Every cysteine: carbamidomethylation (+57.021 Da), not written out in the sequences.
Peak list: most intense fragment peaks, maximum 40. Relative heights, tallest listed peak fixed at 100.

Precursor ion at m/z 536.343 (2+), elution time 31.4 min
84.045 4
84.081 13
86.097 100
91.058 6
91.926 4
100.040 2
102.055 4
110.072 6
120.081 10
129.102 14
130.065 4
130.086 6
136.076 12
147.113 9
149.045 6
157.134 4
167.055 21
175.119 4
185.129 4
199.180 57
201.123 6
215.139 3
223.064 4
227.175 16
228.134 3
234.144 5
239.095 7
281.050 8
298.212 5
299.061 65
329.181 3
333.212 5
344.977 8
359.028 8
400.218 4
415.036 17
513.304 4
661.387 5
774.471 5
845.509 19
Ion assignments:
- 147.113: y1 +K
- 234.144: y2 +S
- 333.212: y3 +V
- 661.387: y6 +TNI
- 774.471: y7 +L
- 845.509: y8 +A
- 227.175: b2 +LI
- 298.212: b3 +A
- 129.102: y1-H2O
- 130.086: y1-NH3
- 199.180: a2
- 157.134: internal-IA-CO
- 185.129: internal-IA
- 215.139: internal-LT
- 228.134: internal-NI
- 329.181: internal-LTN
- 400.218: internal-ALTN
- 84.081: K-NH3 immonium
- 86.097: L/I immonium
Possible peptides:
1) LIALTNIVSK (firm)
Modifications: none | Calculated mass: 1070.6699 Da | Share of listed intensity explained: 57% | Bond coverage: 6 of 9 | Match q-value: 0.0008 | Source protein: Pyruvate/ketoisovalerate oxidoreductase, catalytic domain-containing protein (Cthe_0864, A3DDR9) | Position in protein: 136-145 | Protein's organism: Acetivibrio thermocellus | Neutral mass: 1070.671 Da | Residues the ladder does not order: T5-I7

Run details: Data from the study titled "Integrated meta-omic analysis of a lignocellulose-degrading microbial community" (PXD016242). enzyme=trypsin. How were the spectra acquired? On Q Exactive, using HCD.